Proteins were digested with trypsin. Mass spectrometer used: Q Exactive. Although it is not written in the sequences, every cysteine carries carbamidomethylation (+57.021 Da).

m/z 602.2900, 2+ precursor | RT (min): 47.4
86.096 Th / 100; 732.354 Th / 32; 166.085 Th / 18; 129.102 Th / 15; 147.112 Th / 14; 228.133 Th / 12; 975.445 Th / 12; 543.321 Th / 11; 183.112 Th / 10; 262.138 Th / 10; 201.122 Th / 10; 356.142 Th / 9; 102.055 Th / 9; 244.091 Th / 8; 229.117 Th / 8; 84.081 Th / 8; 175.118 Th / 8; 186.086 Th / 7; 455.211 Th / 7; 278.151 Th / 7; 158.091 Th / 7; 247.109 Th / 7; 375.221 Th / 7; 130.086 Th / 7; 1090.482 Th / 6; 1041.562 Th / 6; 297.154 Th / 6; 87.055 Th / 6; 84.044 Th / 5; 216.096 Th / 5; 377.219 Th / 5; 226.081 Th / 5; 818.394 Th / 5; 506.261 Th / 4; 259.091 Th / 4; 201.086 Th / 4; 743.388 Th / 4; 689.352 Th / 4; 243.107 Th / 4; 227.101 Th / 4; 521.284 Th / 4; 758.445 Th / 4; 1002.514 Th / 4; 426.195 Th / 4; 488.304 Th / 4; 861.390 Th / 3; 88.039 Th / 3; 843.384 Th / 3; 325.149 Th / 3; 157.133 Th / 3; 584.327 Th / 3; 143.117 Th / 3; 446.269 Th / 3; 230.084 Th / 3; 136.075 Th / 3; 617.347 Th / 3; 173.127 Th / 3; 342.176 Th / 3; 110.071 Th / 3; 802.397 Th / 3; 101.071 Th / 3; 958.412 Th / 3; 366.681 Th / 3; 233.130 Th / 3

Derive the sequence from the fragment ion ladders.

Charge 2+ and m/z 602.2900 put the neutral mass of the precursor at 1202.565 Da.

Series: y; read from: C-terminus; start: water plus a proton (19.018):
y1 147.112: +128.094 = K
y2 262.138: +115.026 = D
y3 375.221: +113.083 = L/I
y4 488.304: +113.083 = L/I
y5 617.347: +129.043 = E
y? 1090.482: +473.135 = a gap (residues unknown)
Remainder from the last y ion to MH+: 113.09 = L/I

Sequence with mass gaps: L<gap 473.135>ELLDK. Read L as L or I.

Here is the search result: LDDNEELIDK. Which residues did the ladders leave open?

DDNE weighs 473.139, for the gap of 473.135.
Peptide mass: 1202.567 Da (calculated).

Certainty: confident, 99%
Ion assignments: 84.044 is immonium E-H2O | 84.081 is immonium K-NH3 | 86.096 is immonium L/I | 87.055 is immonium N | 88.039 is immonium D | 102.055 is immonium E | 129.102 is y1-H2O | 130.086 is y1-NH3 | 147.112 is y1 | 201.122 is a2 | 229.117 is b2 | 262.138 is y2 | 375.221 is y3 | 488.304 is y4 | 617.347 is y5 | 1090.482 is y9
Probable co-eluting peptide: GGLNEPEEVMK/2 at m/z 601.79, with 228.133 is b3 | 278.151 is y2 | 342.176 is b4 | 377.219 is y3 | 506.261 is y4 | 732.354 is y6 | 975.445 is y8